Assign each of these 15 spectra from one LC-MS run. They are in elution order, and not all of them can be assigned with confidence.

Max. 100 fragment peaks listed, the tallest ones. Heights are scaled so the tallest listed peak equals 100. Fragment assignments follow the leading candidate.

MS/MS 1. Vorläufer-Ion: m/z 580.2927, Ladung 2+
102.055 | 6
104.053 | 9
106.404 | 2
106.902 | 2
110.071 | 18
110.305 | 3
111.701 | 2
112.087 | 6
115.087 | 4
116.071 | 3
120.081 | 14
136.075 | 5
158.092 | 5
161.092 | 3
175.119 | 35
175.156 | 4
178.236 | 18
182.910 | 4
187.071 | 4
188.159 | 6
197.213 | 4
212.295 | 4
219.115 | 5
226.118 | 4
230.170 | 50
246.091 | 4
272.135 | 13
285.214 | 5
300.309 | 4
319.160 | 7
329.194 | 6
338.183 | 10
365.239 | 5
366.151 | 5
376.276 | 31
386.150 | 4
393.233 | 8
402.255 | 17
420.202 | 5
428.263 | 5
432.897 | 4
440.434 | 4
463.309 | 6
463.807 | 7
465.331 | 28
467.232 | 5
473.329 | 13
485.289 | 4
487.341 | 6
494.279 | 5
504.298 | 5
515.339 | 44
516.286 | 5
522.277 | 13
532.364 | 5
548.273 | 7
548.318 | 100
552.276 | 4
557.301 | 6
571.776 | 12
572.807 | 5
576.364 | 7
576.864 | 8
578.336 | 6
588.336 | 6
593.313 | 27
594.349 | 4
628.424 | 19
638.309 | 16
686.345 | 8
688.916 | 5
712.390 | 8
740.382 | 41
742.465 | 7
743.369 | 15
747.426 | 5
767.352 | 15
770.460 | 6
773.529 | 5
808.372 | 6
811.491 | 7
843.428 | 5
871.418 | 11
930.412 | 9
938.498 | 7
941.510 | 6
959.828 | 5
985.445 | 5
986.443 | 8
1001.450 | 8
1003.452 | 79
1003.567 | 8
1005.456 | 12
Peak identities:
y1	175.119
y3	420.202
y5	638.309
y6	767.352
b1	393.233
b2	522.277
b3	593.313
b4	740.382
b5	871.418
y1-17	158.092
y2-17	272.135
a1	365.239
a2	494.279
a4	712.390
a5	843.428
parent-17^2+	571.776
imm(E)	102.055
imm(M)	104.053
imm(R-17)	112.087
imm(F)	120.081
imm(Y)	136.075
whole tag	230.170
Proposed peptides:
1. [TMT6plex]-YEAFMNR | near certain

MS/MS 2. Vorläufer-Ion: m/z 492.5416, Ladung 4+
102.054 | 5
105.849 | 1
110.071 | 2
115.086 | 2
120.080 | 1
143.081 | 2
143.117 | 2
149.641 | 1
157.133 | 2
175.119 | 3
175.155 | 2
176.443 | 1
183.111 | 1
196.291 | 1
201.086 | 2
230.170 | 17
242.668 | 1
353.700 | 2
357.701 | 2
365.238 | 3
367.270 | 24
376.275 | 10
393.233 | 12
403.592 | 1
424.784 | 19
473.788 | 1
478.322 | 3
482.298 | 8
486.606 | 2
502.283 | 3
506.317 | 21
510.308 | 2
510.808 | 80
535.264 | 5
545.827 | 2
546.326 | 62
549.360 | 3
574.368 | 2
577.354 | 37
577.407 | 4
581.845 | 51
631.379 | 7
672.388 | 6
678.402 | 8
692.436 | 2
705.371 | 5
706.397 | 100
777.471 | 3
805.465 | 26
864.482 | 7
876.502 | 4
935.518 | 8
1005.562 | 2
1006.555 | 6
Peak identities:
y1	376.275
y2^2+	367.270
y3^2+	424.784
y4^2+	482.298
y5^2+	510.808
y6^2+	546.326
y7^2+	581.845
y8^2+	631.379
b1	393.233
b2	506.317
b3	577.354
b4	706.397
b5	805.465
b6	876.502
y4-17^2+	473.788
a1	365.238
a2	478.322
a3	549.360
a4	678.402
a5	777.471
internal-AA-28	115.086
internal-AA	143.081
internal-AE	201.086
imm(E)	102.054
whole tag	230.170
Proposed peptides:
1. [TMT6plex]-YLAEVAAGDDK[TMT6plex]K[TMT6plex] | near certain

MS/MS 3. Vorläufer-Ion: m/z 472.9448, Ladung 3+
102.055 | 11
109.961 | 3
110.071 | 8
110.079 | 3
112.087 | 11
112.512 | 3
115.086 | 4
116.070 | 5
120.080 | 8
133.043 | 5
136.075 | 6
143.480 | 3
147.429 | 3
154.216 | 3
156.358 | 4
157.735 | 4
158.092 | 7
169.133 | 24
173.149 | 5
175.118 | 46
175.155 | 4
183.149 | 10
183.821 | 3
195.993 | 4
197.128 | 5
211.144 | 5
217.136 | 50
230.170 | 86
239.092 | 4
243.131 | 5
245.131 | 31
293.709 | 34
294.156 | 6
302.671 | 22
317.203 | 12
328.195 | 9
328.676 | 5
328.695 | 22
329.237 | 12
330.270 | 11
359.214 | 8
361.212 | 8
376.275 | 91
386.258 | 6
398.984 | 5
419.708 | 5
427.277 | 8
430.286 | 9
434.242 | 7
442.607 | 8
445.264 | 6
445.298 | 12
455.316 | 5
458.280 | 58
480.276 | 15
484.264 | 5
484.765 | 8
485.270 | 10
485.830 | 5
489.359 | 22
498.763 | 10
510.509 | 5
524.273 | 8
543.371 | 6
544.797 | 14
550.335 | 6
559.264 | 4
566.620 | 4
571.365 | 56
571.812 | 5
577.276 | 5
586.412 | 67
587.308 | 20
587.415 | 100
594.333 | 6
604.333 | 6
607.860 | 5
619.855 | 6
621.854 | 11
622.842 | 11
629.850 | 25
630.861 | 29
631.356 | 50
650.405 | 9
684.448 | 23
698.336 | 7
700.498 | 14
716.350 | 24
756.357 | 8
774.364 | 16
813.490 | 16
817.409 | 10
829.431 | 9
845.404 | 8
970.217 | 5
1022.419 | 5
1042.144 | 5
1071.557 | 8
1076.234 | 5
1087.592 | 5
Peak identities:
y1	175.118
y4	604.333
y4^2+	302.671
y7^2+	480.276
y8^2+	544.797
b1	329.237
b2	458.280
b3	571.365
b4	684.448
b5	813.490
b8^2+	621.854
y1-17	158.092
y3-17	427.277
y4-17	587.308
y4-17^2+	294.156
y5-17	716.350
y6-17	829.431
y8-17	1071.557
a2	430.286
a3	543.371
internal-EC[Carbamidomethyl]IR	559.264
imm(E)	102.055
imm(R-17)	112.087
imm(C(cam))	133.043
whole tag	230.170
Proposed peptides:
1. [TMT6plex]-VELLEC[Carbamidomethyl]IRR | near certain

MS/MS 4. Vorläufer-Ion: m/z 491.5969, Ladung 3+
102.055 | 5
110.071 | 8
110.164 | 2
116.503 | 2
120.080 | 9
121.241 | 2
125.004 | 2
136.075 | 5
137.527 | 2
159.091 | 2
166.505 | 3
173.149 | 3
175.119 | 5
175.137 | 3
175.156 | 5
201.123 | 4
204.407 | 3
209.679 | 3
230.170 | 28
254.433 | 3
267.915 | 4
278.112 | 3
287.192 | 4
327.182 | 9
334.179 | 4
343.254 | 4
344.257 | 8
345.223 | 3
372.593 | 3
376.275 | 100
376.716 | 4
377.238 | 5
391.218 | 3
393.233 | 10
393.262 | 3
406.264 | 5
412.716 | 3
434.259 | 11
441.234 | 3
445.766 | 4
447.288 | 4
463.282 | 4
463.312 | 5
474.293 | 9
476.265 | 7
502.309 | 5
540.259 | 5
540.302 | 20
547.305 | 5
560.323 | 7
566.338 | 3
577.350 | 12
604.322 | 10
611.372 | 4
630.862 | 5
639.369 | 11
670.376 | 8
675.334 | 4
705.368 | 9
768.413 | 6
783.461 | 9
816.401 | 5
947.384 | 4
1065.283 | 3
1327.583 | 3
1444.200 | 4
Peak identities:
y1	175.119
y3	345.223
y4	476.265
y5	547.305
y6	604.322
y7	705.368
b1	393.233
b2	540.302
b3	639.369
b4	768.413
y8-18	816.401
a3	611.372
imm(E)	102.055
imm(F)	120.080
imm(Y)	136.075
whole tag	230.170
Proposed peptides:
1. [TMT6plex]-YFVETGAMAVR | near certain

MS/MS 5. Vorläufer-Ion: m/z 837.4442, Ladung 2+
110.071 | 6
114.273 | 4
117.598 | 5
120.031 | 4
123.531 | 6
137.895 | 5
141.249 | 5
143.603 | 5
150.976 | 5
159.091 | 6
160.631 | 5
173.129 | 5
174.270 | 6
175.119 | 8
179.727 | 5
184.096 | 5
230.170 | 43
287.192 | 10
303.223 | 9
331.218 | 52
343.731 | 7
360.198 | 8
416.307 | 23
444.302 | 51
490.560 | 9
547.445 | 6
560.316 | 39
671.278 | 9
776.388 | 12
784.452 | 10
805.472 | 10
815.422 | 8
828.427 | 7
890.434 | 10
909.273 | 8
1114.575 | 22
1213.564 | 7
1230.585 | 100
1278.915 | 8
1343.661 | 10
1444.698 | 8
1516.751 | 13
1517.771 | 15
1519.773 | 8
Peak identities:
y1	175.119
y3	360.198
y5	560.316
y7	776.388
y8	890.434
y11	1230.585
y12	1343.661
b1	331.218
b2	444.302
b5	784.452
b8	1114.575
y11-17	1213.564
a1	303.223
a2	416.307
internal-PGWNTD	671.278
imm(W)	159.091
whole tag	230.170
Proposed peptides:
1. [TMT6plex]-TLPGWNTDISNAR | near certain

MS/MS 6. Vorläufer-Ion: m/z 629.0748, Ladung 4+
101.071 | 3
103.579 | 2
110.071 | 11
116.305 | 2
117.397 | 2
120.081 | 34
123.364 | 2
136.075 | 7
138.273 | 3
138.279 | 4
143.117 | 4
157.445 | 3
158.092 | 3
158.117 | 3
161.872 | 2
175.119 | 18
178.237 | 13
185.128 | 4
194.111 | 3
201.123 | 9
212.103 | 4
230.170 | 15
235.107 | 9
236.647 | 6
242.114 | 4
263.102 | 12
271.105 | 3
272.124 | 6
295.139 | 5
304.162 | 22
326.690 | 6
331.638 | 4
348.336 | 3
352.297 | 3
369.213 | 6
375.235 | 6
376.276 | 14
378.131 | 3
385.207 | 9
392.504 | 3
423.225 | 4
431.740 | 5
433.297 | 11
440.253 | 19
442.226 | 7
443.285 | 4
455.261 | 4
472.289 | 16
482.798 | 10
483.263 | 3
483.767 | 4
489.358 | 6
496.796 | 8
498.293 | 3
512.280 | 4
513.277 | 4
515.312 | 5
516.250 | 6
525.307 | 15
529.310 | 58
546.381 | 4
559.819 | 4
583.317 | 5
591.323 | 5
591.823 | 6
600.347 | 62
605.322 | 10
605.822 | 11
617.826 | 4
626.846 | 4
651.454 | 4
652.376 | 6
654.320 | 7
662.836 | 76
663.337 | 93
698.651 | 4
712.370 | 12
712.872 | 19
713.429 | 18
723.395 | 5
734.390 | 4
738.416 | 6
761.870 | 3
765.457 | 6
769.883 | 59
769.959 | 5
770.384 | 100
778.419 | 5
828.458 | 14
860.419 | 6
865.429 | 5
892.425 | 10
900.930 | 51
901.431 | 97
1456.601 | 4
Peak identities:
y1	175.119
y3	375.235
y4	472.289
y4^2+	236.647
y5	529.310
y6	600.347
y7	713.429
y8	828.458
b2	515.312
b3	652.376
b3^2+	326.690
b4	765.457
b5^2+	440.253
b6^2+	496.796
b7^2+	525.307
b8^2+	605.322
b9^2+	662.836
b9^3+	442.226
b10^2+	712.370
b11^2+	769.883
b13^2+	900.930
y1-17	158.092
y4-17	455.261
y5-17	512.280
y6-17	583.317
b2-17	498.293
b5-17^2+	431.740
b9-17^2+	654.320
b13-17^2+	892.425
internal-IA	185.128
internal-SI	201.123
internal-DF-28	235.107
internal-GPS	242.114
internal-DF	263.102
internal-DFD	378.131
imm(H)	110.071
imm(F)	120.081
whole tag	230.170
b8^2+ isotope	605.822
b9^2+ isotope	663.337
b10^2+ isotope	712.872
b11^2+ isotope	770.384
b13^2+ isotope	901.431
Proposed peptides:
1. [TMT6plex]-REHINLGC[Carbamidomethyl]DVDFDIAGPSIR | near certain

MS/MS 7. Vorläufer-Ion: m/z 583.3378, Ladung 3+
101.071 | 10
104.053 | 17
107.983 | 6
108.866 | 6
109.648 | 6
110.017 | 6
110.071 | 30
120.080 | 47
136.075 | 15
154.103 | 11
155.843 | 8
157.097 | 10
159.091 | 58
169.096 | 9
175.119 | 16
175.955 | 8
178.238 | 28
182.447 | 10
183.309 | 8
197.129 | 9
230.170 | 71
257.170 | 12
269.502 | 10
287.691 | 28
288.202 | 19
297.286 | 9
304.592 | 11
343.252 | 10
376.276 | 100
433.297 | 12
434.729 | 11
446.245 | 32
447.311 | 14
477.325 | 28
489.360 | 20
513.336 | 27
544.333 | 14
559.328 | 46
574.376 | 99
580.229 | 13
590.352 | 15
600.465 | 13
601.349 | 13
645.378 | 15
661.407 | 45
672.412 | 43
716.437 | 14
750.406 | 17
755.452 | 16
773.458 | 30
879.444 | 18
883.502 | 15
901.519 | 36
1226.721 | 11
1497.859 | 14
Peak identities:
y1	376.276
y2	477.325
y3	574.376
y3^2+	287.691
y4	661.407
b2	446.245
b3	559.328
b4	672.412
b5	773.458
b6	901.519
b5-18	755.452
b6-18	883.502
imm(Q)	101.071
imm(W)	159.091
whole tag	230.170
Proposed peptides:
1. [TMT6plex]-SEILTQWSPTK[TMT6plex] | near certain

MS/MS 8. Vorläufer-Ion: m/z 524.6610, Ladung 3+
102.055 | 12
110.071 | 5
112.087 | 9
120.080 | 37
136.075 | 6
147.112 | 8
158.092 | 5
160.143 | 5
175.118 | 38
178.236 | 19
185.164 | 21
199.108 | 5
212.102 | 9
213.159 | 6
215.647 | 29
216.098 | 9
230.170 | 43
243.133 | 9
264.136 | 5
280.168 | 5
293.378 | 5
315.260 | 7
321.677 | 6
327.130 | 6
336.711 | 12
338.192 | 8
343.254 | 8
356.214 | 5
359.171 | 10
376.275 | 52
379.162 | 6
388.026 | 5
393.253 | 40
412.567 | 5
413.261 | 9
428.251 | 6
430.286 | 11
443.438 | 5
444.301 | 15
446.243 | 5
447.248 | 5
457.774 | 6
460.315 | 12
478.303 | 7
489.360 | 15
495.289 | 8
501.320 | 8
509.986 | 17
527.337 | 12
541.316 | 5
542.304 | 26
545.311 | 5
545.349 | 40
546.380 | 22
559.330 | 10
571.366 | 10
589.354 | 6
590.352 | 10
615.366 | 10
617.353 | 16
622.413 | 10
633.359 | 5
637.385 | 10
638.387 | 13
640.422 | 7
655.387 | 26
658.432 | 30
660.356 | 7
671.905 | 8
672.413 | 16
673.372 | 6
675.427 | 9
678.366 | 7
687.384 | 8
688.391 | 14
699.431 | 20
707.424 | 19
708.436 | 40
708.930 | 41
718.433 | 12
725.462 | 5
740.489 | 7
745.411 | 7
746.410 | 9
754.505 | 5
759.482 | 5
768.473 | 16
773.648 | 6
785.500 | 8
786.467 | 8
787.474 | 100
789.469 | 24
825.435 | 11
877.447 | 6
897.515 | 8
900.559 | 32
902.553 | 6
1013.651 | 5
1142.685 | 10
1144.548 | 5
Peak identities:
y1	175.118
y3	430.286
y3^2+	215.647
y4	559.330
y4^2+	280.168
y5	672.413
y5^2+	336.711
y6	785.500
y6^2+	393.253
y7^2+	457.774
y10^2+	615.366
b1	343.254
b2	444.301
b3	545.349
b4	658.432
b5	787.474
b6	900.559
b7	1013.651
b8	1142.685
b10^2+	699.431
y1-17	158.092
y3-17	413.261
y4-18	541.316
y4-17	542.304
y5-17	655.387
y6-17	768.473
y7-17	897.515
b3-18	527.337
b4-18	640.422
a1	315.260
a5	759.482
internal-LE	243.133
imm(E)	102.055
imm(R-17)	112.087
whole tag	230.170
Proposed peptides:
1. [TMT6plex]-LTTLELLEVRR | near certain

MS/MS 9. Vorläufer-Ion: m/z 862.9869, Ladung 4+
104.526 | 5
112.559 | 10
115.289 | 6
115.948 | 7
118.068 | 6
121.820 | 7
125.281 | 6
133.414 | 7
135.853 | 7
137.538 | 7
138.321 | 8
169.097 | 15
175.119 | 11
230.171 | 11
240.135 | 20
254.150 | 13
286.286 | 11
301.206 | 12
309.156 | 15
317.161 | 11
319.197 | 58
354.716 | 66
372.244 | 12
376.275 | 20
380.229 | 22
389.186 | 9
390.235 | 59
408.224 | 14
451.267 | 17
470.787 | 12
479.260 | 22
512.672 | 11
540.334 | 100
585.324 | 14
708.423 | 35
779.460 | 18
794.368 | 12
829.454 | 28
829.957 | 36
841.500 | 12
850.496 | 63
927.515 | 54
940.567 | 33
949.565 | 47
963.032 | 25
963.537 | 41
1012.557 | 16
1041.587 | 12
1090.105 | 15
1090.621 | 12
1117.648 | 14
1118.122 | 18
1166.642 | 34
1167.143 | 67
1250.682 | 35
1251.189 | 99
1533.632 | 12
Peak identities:
y1	175.119
y7	841.500
y8	940.567
y8^2+	470.787
y15^2+	829.454
y17^2+	927.515
y18^2+	963.032
y19^2+	1012.557
y22^2+	1118.122
y23^2+	1166.642
y25^2+	1250.682
b1	301.206
b2	372.244
b4	540.334
b6	708.423
b7	779.460
b8	850.496
b9	949.565
b11	1117.648
internal-AP	169.097
internal-APA	240.135
internal-PGV	254.150
internal-PGPG	309.156
internal-PAPAA	408.224
internal-PAPAAA	479.260
whole tag	230.171
y15^2+ isotope	829.957
y18^2+ isotope	963.537
y23^2+ isotope	1167.143
y25^2+ isotope	1251.189
Proposed peptides:
1. [TMT6plex]-AAPAPAAAVPAPGPGVAPVPTGVFTDVPVSNIRR | very likely

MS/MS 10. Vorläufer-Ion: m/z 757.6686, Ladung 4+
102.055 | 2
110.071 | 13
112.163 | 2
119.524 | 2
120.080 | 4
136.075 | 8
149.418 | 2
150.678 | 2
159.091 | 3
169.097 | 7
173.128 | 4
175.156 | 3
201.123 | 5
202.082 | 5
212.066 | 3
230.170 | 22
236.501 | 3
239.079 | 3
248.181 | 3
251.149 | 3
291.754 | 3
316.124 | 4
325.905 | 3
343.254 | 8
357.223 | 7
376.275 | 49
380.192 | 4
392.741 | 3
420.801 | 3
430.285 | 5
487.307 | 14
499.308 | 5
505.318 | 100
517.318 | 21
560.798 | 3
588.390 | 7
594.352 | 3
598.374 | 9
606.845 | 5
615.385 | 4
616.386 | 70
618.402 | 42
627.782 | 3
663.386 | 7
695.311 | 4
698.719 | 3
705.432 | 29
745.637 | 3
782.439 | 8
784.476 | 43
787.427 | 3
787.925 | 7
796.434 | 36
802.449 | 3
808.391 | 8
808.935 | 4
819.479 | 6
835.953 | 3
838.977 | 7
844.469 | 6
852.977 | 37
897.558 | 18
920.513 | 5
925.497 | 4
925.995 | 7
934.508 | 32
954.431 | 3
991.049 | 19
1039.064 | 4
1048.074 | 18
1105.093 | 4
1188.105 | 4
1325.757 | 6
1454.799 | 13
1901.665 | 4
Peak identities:
y1	376.275
y2	505.318
y3	618.402
y4	705.432
y5	819.479
y11^2+	787.427
b1	343.254
b2	430.285
b3	517.318
b4	616.386
b6	784.476
b7	897.558
b11	1325.757
b12	1454.799
b13^2+	796.434
b14^2+	852.977
b15^2+	934.508
b16^2+	991.049
b17^2+	1048.074
b18^2+	1105.093
y2-18	487.307
y5-17	802.449
b3-18	499.308
b4-18	598.374
b13-17^2+	787.925
b14-17^2+	844.469
b15-18^2+	925.497
b15-17^2+	925.995
b17-18^2+	1039.064
a4	588.390
internal-PA	169.097
internal-IS-28	173.128
internal-IS	201.123
internal-SN	202.082
internal-HL	251.149
internal-SNN	316.124
internal-LEH	380.192
imm(E)	102.055
imm(H)	110.071
imm(Y)	136.075
whole tag	230.170
Proposed peptides:
1. [TMT6plex]-ISSVPAISNNLEHLYLNNNSIEK[TMT6plex] | near certain

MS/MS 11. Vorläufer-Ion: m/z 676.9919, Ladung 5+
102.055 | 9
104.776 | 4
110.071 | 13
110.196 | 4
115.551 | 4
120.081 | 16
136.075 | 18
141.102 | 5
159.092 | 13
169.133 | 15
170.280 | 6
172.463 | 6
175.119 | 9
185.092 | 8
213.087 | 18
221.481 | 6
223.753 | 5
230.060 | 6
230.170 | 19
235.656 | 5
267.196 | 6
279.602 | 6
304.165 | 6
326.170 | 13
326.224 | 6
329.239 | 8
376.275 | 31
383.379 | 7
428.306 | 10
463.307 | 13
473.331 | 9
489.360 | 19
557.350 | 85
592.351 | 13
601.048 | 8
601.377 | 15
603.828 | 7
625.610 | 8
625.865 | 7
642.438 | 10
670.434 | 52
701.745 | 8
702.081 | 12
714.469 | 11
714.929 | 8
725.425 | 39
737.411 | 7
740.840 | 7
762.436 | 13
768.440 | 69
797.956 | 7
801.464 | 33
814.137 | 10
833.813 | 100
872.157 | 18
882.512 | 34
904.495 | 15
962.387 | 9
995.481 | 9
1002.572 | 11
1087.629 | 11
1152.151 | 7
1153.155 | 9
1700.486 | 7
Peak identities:
y1	175.119
y14^3+	601.377
y17^3+	701.745
y18^2+	1087.629
y18^3+	725.425
y19^2+	1152.151
y19^3+	768.440
y20^3+	801.464
y21^3+	833.813
y22^3+	872.157
b1	329.239
b2	428.306
b3	557.350
b4	670.434
b6	882.512
y9-17	1002.572
a4	642.438
internal-PD-28	185.092
internal-PD	213.087
internal-IPD	326.170
imm(E)	102.055
imm(H)	110.071
whole tag	230.170
y17^3+ isotope	702.081
Proposed peptides:
1. [TMT6plex]-VVEIPDPVEAGEDAK[TMT6plex]VRVDLLPLHVGR | very likely

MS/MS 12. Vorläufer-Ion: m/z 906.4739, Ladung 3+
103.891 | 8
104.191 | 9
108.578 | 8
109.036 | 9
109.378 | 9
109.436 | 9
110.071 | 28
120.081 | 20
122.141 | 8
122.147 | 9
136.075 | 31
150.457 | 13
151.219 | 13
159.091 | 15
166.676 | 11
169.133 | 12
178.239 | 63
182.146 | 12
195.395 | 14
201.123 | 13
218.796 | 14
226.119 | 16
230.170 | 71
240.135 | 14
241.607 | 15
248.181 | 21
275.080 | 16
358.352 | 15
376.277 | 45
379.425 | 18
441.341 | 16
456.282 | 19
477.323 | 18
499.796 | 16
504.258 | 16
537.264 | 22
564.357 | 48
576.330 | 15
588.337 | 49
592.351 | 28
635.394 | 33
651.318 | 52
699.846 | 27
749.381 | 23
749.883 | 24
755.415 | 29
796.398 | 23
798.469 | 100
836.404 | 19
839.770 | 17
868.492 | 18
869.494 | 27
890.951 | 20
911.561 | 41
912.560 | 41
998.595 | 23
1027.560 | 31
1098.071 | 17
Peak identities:
y1	376.277
y2	477.323
y3	564.357
y4	635.394
y6	869.494
y8	1027.560
b4	588.337
b6	798.469
b7	911.561
b8	998.595
imm(Y)	136.075
whole tag	230.170
b7 isotope	912.560
Proposed peptides:
1. [TMT6plex]-VAGMPLISSTC[Carbamidomethyl]NMVSAAYASTK[TMT6plex] | very likely

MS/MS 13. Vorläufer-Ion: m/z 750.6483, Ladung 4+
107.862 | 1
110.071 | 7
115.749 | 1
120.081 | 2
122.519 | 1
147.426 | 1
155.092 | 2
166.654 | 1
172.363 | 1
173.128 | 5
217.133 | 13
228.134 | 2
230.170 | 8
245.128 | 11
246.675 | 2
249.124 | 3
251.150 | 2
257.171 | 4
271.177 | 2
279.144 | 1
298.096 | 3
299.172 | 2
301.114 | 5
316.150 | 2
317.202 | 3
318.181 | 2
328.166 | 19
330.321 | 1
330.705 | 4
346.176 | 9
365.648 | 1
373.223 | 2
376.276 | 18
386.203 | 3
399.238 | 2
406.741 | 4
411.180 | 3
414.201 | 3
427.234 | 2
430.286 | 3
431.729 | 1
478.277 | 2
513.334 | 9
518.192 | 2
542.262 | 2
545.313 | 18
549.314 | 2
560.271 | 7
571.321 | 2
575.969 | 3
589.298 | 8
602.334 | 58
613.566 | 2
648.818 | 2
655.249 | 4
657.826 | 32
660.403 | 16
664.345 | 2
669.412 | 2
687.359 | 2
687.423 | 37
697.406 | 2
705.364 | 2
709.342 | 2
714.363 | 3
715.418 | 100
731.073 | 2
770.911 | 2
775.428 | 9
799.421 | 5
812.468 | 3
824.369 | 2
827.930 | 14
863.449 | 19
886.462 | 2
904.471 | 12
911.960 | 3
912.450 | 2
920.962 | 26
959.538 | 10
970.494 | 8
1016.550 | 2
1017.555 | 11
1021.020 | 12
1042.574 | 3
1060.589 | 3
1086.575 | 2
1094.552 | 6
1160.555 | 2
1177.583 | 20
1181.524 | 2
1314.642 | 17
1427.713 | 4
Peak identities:
y1	376.276
y2	513.334
y2^2+	257.171
y3	660.403
y3^2+	330.705
y4	775.428
y5	904.471
y6	1017.555
y7	1177.583
y7^2+	589.298
y8	1314.642
y8^2+	657.826
y9^2+	714.363
y10^2+	770.911
y11^2+	799.421
y12^2+	827.930
y13^2+	863.449
y13^3+	575.969
y14^2+	920.962
y15^2+	970.494
y16^2+	1021.020
y17^2+	1094.552
b1	317.202
b2	430.286
b3	545.313
b4	602.334
b5	715.418
b6	812.468
b7	959.538
b8	1060.589
y5-18	886.462
y7-17	1160.555
y8-18^2+	648.818
y9-18^2+	705.364
y14-18^2+	911.960
y14-17^2+	912.450
b5-18	697.406
b8-18	1042.574
a5	687.423
internal-PF-28	217.133
internal-GGL	228.134
internal-PF	245.128
internal-FT	249.124
internal-IH	251.150
internal-HC[Carbamidomethyl]	298.096
internal-AGGL	299.172
internal-DAGG	301.114
internal-TVD	316.150
internal-PFT-18	328.166
internal-PFT	346.176
internal-IHC[Carbamidomethyl]	411.180
internal-C[Carbamidomethyl]IED	518.192
internal-PFTVD	560.271
imm(H)	110.071
imm(F)	120.081
whole tag	230.170
Proposed peptides:
1. [TMT6plex]-SLDGIPFTVDAGGLIHC[Carbamidomethyl]IEDFHK[TMT6plex] | near certain

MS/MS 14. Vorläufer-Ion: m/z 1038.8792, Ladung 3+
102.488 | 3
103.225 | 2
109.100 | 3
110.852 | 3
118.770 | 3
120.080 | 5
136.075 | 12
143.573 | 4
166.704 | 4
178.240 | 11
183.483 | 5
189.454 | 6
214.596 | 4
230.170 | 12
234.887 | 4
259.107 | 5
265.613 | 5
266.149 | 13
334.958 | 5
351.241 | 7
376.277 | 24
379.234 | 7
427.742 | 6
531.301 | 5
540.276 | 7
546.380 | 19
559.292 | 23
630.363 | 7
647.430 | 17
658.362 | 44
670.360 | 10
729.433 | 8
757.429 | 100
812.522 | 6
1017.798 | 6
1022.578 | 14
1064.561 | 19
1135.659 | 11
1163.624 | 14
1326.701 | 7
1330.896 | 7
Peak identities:
y1	376.277
y3	546.380
y4	647.430
y7	1064.561
y8	1163.624
y9	1326.701
b3	559.292
b4	658.362
b5	757.429
b8	1022.578
b9	1135.659
a3	531.301
a4	630.363
a5	729.433
internal-PPA	266.149
internal-PPAL	379.234
internal-PPALYQ	670.360
imm(F)	120.080
imm(Y)	136.075
whole tag	230.170
Proposed peptides:
1. [TMT6plex]-AEEVVPPALYQFSQYVC[Carbamidomethyl]EQTGLK[TMT6plex] | near certain

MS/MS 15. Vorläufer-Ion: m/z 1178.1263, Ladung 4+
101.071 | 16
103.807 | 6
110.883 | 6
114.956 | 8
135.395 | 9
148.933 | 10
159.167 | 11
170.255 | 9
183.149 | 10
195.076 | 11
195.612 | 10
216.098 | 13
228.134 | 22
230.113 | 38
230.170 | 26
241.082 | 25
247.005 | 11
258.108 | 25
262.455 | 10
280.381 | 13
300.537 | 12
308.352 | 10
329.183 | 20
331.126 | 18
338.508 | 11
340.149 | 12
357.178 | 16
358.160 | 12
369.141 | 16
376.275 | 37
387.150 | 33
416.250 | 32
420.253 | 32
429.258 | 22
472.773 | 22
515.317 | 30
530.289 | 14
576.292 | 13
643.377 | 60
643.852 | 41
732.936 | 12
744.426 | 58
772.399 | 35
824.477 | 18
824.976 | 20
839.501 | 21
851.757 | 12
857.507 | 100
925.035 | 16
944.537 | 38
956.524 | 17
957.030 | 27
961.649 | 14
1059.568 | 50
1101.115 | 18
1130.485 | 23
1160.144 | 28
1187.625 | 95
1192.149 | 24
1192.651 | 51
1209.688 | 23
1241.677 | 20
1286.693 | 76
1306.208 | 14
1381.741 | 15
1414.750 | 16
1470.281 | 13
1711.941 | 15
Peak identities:
y1	376.275
y4	961.649
y10	1711.941
y12^2+	956.524
y16^2+	1192.149
y17^2+	1241.677
b1	416.250
b2	515.317
b3	643.377
b4	744.426
b5	857.507
b6	944.537
b7	1059.568
b8	1187.625
b9	1286.693
b10	1414.750
y16-64^2+	1160.144
y17-64^2+	1209.688
b5-18	839.501
internal-NT	216.098
internal-VQ	228.134
internal-QT	230.113
internal-QE	258.108
internal-VQT	329.183
internal-SDQ	331.126
internal-EEV-18	340.149
internal-VQE	357.178
internal-EEV	358.160
internal-QEE-18	369.141
internal-QEE	387.150
imm(Q)	101.071
whole tag	230.170
y12^2+ isotope	957.030
y16^2+ isotope	1192.651
Proposed peptides:
1. [TMT6plex]-WVQTLSDQVQEEVLNTQVTQELTVLMEETM[Oxidation]K[TMT6plex]EVK[TMT6plex] | toss-up
2. [TMT6plex]-WVQTLSDQVQEEVLNTQVTQELTVLM[Oxidation]EETMK[TMT6plex]EVK[TMT6plex] | toss-up
The site of the modification is ambiguous.

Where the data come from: Taxon: Felis catus. Experimental condition: material: kidney medulla. For digestion, trypsin was used. Mass spectrometer used: Orbitrap Fusion Lumos.